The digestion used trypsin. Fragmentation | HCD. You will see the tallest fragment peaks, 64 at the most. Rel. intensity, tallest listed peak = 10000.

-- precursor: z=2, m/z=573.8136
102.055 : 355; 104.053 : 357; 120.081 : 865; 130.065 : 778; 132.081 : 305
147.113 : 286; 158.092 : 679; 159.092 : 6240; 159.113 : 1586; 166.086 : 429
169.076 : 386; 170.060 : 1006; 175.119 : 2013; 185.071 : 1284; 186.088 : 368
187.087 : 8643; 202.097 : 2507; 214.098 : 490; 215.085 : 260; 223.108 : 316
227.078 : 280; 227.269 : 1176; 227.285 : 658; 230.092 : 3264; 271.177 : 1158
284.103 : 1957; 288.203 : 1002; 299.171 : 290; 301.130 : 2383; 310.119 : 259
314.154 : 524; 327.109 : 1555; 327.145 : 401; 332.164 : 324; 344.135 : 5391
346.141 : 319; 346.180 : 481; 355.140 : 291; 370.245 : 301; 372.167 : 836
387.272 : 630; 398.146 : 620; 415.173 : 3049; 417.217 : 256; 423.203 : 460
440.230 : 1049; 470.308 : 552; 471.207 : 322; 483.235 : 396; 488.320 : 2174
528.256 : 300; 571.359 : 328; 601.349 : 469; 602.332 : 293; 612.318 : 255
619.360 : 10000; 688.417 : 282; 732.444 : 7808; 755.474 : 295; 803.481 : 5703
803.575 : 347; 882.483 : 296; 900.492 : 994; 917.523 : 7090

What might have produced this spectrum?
{"[Carbamyl]-WNAIMTVLR": "probable"}

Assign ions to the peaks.
619.360  y5
732.444  y6
917.523  y8
159.092  immonium W
803.481  y7
344.135  b2
230.092  b1
415.173  b3
202.097  a1
488.320  y4
175.119  y1
327.109  b2-NH3
271.177  y2-NH3
288.203  y2
900.492  y8-NH3
158.092  y1-NH3
387.272  y3
398.146  b3-NH3
470.308  y4-H2O
314.154  internal MTV-H2O
346.180  internal IMT
601.349  y5-H2O
186.088  internal NA
104.053  immonium M
332.164  internal MTV
370.245  y3-NH3
528.256  b4
602.332  y5-NH3
299.171  internal NAI
417.217  internal AIMT